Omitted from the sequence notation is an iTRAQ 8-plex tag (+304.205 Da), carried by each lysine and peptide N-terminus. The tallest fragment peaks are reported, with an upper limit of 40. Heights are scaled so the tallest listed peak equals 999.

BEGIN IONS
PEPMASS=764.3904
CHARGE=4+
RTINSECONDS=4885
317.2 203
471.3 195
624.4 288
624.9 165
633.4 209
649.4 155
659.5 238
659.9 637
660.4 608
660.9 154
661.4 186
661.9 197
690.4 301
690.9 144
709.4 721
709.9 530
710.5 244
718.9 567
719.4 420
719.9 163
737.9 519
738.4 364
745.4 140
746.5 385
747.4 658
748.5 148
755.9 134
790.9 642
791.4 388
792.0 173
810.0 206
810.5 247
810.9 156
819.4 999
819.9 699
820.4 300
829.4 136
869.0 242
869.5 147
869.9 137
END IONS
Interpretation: AGNTVPFGAGAAVGGSGGGGGGGSEDVKR
Estimated confidence: fairly confident
Mods: only the fixed ones
Monoisotopic mass: 3053.5740 Da
Intensity explained: 37%
Bond coverage: 8 of 28
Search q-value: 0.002
Taxon: Mus musculus
Ion assignments:
819.4  y16++
747.4  b5
790.9  y15++
718.9  y13++
737.9  b14++ or y23+++
690.4  y12++
869.0  y17++
633.4  y10++
810.0  b16++
661.9  y11++
748.5  b5 isotope
829.4  b17-H2O++

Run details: The sample material stems from Mus musculus. Sample conditions: strain: Ht22; material: cells; extract: PI3K p85 immunoprecipitate; mixed channels: astrocyte conditioned media x3, cell-free media x3, blocking-peptide negative control. enzyme=trypsin. Precursors were fragmented using CID; instrument: Orbitrap Fusion. Fragment m/z values are accurate only to about 0.5.